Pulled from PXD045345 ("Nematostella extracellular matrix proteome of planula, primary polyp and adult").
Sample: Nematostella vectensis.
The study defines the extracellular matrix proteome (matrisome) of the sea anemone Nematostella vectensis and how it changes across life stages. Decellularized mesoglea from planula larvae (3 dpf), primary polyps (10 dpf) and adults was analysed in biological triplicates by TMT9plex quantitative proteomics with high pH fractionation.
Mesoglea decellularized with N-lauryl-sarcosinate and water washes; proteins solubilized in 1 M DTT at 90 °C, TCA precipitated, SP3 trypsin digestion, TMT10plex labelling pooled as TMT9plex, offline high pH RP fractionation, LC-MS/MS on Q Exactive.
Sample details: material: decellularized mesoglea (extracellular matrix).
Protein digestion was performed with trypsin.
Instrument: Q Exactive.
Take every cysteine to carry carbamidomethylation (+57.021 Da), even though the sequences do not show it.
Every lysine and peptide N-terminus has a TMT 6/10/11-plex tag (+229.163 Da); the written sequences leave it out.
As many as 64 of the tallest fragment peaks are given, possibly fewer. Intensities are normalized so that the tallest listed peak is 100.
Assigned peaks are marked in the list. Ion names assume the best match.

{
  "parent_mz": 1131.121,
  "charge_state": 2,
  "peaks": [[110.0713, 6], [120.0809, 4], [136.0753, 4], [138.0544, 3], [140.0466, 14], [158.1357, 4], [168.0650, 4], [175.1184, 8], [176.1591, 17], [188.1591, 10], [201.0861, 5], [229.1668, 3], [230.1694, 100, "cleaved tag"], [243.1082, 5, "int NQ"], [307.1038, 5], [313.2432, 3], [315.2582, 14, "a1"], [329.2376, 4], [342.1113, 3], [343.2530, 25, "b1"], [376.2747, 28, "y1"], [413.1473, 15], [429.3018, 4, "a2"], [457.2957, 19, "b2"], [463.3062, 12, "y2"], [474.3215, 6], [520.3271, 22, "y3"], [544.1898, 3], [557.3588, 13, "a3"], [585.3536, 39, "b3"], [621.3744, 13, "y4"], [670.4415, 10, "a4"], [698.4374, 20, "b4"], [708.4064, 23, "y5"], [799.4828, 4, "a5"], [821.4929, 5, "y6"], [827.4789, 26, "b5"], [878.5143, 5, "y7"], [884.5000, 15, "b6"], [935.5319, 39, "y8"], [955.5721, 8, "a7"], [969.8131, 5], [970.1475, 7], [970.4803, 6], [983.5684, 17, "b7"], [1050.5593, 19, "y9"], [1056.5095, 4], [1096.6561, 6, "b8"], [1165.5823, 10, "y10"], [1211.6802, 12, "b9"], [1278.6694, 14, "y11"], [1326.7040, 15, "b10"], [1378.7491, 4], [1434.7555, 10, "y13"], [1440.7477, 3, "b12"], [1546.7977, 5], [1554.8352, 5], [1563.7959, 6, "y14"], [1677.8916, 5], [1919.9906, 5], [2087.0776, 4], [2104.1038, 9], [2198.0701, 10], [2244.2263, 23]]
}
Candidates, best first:
- LNQIEGVLDDGGISTGSK	0.99
Molecular formula: C91[13C]8H167N23[15N]2O34 | Monoisotopic mass: 2260.2316 Da | Explained intensity: 73% | Bond coverage: 17 of 17 | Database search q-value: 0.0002 | From protein: Serine/threonine-protein kinase TOR (NEMVEDRAFT_v1g162805, A7RU99) | Protein positions: 873-890 | Species: Nematostella vectensis | Precursor neutral mass: 2260.227 Da | Order taken from the database: none